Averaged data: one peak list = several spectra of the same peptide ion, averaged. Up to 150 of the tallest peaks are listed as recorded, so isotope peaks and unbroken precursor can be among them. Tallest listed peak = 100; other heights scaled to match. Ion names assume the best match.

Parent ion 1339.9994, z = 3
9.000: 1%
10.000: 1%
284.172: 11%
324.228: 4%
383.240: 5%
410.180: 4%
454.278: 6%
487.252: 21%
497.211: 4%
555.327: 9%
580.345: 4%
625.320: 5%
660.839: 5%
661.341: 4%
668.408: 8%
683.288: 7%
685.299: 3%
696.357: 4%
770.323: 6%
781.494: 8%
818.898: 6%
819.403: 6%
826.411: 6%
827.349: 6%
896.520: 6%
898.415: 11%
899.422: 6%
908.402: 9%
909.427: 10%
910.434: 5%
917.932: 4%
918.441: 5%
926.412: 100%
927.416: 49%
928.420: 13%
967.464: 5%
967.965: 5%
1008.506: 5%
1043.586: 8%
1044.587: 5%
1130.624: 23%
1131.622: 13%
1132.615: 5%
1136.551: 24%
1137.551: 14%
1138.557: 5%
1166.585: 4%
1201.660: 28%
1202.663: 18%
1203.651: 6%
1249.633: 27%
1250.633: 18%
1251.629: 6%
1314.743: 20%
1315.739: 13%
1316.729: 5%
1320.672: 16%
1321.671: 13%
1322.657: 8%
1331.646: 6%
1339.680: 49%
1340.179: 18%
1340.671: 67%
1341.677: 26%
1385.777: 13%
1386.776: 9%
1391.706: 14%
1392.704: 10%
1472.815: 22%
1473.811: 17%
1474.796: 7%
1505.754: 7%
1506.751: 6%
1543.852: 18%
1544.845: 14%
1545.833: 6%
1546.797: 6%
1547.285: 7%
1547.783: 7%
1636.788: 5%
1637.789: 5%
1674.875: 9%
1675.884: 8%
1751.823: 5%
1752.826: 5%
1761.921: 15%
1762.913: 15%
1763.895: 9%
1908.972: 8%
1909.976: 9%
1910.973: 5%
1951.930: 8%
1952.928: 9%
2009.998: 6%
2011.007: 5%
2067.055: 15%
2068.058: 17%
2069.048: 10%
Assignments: 284.172: y2, 324.228: int(PII), 383.240: y3, 410.180: b4, 454.278: y4, 497.211: b5, 555.327: y5, 580.345: int(PIIAAN), 625.320: b12 2+, 660.839: b13 2+, 661.341: b13 2+ 13C, 668.408: y6, 683.288: b6, 696.357: b14 2+, 770.323: b7, 781.494: y7, 818.898: b16 2+, 819.403: b16 2+ 13C, 827.349: b8, 896.520: y8, 898.415: a9, 899.422: a9 13C, 908.402: b9-H2O, 917.932: b18-H2O 2+, 918.441: b18-H2O 2+ 13C, 926.412: b9, 927.416: b9 13C, 928.420: b9 13C2, 967.464: b19-H2O 2+, 967.965: b19-H2O 2+ 13C, 1043.586: y9, 1044.587: y9 13C, 1130.624: y10, 1131.622: y10 13C, 1132.615: y10 13C2, 1136.551: b11, 1137.551: b11 13C, 1138.557: b11 13C2, 1201.660: y11, 1202.663: y11 13C, 1203.651: y11 13C2, 1249.633: b12, 1250.633: b12 13C, 1251.629: b12 13C2, 1314.743: y12, 1315.739: y12 13C, 1316.729: y12 13C2, 1320.672: b13, 1321.671: b13 13C, 1322.657: b13 13C2, 1385.777: y13, 1386.776: y13 13C, 1391.706: b14, 1392.704: b14 13C, 1472.815: y14, 1473.811: y14 13C, 1474.796: y14 13C2, 1505.754: b15, 1506.751: b15 13C, 1543.852: y15, 1544.845: y15 13C, 1545.833: y15 13C2, 1546.797: y30 2+, 1547.285: y30 2+ 13C, 1547.783: y30 2+ 13C2, 1636.788: b16, 1637.789: b16 13C, 1674.875: y16, 1675.884: y16 13C, 1751.823: b17, 1752.826: b17 13C, 1761.921: y17, 1762.913: y17 13C, 1763.895: y17 13C2, 1908.972: y18, 1909.976: y18 13C, 1910.973: y18 13C2, 1951.930: b19, 1952.928: b19 13C, 2067.055: y20, 2068.058: y20 13C, 2069.048: y20 13C2
Suggested sequence: HSGQSWSGVPIIAANMDTVGTFSMASALASFDILTAVHK (confidence 99%)
Elemental formula: C178H277N47O55S2
Calculated monoisotopic mass: 4016.9765 Da
Intensity explained: 80%
Bond coverage: 31 of 38
Protein match: GMP reductase (guaC, P60560)

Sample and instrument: The sample is from Escherichia coli. Ion dissociation was performed by HCD.